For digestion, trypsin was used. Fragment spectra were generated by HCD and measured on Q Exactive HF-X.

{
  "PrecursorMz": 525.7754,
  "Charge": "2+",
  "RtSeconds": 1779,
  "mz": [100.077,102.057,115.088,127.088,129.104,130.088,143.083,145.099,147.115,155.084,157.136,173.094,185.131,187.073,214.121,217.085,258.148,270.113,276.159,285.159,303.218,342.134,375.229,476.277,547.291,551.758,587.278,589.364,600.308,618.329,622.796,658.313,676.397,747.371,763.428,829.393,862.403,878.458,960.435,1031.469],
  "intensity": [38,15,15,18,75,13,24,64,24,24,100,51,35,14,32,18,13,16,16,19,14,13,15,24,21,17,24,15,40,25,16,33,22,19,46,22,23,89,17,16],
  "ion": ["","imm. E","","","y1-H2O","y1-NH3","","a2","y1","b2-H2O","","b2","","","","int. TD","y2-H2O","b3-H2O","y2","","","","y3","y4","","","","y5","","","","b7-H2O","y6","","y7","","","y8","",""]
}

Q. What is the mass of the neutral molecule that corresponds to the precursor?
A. 1049.536 Da; that is (m/z − 1.00728) times 2.

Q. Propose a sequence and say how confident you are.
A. ATDSSLTVEK (prob. 0.99)